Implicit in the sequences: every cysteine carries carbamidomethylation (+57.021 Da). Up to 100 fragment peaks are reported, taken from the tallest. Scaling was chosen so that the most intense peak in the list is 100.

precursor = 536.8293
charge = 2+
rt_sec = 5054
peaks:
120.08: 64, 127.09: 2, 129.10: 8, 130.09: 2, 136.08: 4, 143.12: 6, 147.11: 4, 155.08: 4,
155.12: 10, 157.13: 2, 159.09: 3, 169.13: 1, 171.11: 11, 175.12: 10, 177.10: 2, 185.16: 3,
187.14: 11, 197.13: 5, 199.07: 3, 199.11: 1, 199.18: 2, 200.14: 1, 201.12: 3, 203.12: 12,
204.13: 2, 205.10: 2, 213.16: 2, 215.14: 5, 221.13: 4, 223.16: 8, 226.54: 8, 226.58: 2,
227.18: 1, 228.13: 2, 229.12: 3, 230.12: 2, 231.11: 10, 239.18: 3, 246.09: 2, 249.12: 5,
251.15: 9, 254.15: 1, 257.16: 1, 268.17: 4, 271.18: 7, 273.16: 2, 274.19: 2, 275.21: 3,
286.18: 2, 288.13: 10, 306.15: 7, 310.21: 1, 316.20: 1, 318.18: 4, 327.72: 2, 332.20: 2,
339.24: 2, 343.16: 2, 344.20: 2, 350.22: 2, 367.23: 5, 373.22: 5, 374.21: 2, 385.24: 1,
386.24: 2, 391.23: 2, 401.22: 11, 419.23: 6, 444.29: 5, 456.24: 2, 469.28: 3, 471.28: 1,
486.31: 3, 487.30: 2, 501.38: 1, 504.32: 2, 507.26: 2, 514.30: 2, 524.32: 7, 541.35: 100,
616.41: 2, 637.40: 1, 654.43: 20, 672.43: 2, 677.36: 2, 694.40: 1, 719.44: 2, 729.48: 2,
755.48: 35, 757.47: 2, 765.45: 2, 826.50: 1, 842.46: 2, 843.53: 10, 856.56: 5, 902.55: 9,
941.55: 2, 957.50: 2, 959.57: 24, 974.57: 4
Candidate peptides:
- LGFTLPGIVR (0.99)
PTMs: none; Monoisotopic mass: 1071.6441 Da; Mass error: -0.0 ppm; Matched intensity: 69%; Source protein: Uncharacterized protein (Ferpe_1948, H9UEQ4); Protein's organism: Fervidobacterium pennivorans; Measured neutral mass: 1071.644 Da; Order not shown by the fragments: G7-I8
Fragment ions:
* 120.08 = imm. F
* 127.09 = int(PG-CO)
* 143.12 = a2
* 155.08 = int(PG)
* 171.11 = b2
* 175.12 = y1
* 177.10 = int(GF-CO)
* 185.16 = int(IV-CO)
* 187.14 = int(TL-CO)
* 197.13 = int(TL-H2O)
* 205.10 = int(GF)
* 213.16 = int(IV)
* 215.14 = int(TL)
* 221.13 = int(FT-CO)
* 231.11 = int(FT-H2O)
* 249.12 = int(FT)
* 257.16 = y2-NH3
* 268.17 = int(LPG)
* 271.18 = y5++
* 274.19 = y2
* 288.13 = int(GFT-H2O)
* 306.15 = int(GFT)
* 318.18 = b3
* 327.72 = y6++
* 367.23 = int(PGIV)
* 391.23 = a4
* 401.22 = b4-H2O
* 419.23 = b4
* 444.29 = y4
* 471.28 = y9-H2O++
* 514.30 = b5-H2O
* 524.32 = y5-NH3
* 541.35 = y5
* 637.40 = y6-NH3
* 654.43 = y6
* 755.48 = y7
* 902.55 = y8
* 941.55 = y9-H2O
* 959.57 = y9

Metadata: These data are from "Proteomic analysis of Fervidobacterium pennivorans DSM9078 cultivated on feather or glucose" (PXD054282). The sample is from Fervidobacterium pennivorans DSM 9078. Conditions of this sample: strain: DSM 9078; genome: CP003260. The digesting enzyme was trypsin. Measured on Orbitrap Exploris 480.